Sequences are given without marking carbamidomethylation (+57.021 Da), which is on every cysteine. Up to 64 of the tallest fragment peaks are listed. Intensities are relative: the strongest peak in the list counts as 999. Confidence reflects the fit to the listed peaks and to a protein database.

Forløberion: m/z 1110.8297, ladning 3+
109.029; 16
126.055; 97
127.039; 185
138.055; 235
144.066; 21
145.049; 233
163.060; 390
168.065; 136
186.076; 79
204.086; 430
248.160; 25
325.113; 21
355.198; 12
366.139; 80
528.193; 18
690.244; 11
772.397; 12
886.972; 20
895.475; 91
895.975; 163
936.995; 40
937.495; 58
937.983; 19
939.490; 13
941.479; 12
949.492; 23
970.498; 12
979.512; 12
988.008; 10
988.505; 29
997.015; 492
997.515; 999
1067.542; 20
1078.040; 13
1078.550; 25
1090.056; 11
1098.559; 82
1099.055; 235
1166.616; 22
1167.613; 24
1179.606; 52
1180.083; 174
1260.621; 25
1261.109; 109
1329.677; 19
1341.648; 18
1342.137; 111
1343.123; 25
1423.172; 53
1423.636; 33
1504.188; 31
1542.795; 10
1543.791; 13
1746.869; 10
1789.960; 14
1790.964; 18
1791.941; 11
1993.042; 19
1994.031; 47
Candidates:
#1 VPTREENLQVYN(HexNAc2Hex7)VTK (90%)
PTMs: an N-glycan of composition HexNAc2Hex7 on N12 | Chemical formula: C136H224N24O71 | Monoisotopic mass: 3329.4655 Da | Explained intensity: 57% | Cleavages seen: 5 of 14 | From protein: Triadin (Trdn, E9Q9K5) | Residues: 573-587 | Protein's organism: Mus musculus
Peak annotations: 997.515 Y1++ iso1; 997.015 Y1++; 204.086 HexNAc oxonium; 138.055 HexNAc fragment oxonium; 895.975 Y0++ iso1; 168.065 HexNAc-2H2O oxonium; 895.475 Y0++; 1098.559 Y2++; 366.139 HexHexNAc oxonium; 186.076 HexNAc-H2O oxonium; 248.160 y2; 1167.613 b10 iso1; 1166.616 b10; 144.066 HexNAc fragment oxonium; 1067.542 b9; 1329.677 b11; 528.193 Hex2HexNAc oxonium; 1543.791 b13 iso1; 939.490 b8; 1542.795 b13

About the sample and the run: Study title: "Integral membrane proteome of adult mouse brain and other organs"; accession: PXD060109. The specimen is from Mus musculus. Conditions of this sample: genotype: wild type; material: skeletal muscle; extract: integral membrane fraction (carbonate-extracted); time: adult. Cleaved with trypsin.